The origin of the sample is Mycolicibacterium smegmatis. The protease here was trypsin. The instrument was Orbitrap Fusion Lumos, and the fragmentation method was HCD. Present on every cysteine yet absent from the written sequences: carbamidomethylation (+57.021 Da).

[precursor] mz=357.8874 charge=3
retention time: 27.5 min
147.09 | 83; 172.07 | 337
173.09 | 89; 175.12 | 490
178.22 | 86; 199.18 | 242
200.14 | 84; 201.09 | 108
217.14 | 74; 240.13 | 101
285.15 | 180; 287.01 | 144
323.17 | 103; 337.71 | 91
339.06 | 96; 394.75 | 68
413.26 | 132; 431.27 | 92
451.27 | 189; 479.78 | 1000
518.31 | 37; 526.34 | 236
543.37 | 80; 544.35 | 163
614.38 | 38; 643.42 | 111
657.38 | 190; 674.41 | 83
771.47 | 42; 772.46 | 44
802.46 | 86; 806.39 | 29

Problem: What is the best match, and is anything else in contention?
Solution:
  IGNLMLVRR: almost certain

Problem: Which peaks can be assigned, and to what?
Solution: y1 +R 175.12; y4 +LVR 543.37; y5 +M 674.41; y5^2 337.71; y7^2 +NL 451.27; y8^2 +G 479.78; b3 +IGN 285.15; y3-NH3 413.26; y4-NH3 526.34; y5-NH3 657.38; internal GN 172.07

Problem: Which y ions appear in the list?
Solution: y1, y4, y5, y7 and y8.